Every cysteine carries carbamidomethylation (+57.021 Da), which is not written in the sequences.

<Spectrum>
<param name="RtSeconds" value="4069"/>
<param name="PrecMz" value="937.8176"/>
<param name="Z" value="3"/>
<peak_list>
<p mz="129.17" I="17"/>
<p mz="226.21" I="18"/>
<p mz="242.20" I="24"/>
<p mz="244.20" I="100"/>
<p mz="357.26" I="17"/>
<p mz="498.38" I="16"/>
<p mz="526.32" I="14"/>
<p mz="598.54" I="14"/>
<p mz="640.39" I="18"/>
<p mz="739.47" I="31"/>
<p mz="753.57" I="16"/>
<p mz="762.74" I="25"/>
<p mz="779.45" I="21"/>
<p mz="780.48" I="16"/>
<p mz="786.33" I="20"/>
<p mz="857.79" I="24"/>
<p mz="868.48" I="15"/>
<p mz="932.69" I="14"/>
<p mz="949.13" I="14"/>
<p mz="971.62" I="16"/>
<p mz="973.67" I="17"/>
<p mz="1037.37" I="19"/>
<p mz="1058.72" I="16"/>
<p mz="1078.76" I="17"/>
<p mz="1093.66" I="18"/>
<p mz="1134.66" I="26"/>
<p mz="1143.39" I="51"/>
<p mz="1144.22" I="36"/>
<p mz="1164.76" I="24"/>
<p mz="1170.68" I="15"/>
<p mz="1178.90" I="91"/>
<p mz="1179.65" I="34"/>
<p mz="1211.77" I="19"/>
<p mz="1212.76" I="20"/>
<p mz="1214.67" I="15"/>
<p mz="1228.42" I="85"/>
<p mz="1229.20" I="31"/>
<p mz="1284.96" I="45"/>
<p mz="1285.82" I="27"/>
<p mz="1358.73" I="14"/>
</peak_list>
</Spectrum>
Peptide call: none found
Measured neutral mass: 2810.431 Da

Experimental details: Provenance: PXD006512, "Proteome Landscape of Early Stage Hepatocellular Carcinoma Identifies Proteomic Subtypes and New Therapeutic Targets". Sample origin: Homo sapiens. The protein sample was treated with trypsin for digestion. Fragmentation by HCD; spectra measured on Orbitrap Fusion. Fragment tolerance: 0.5 m/z.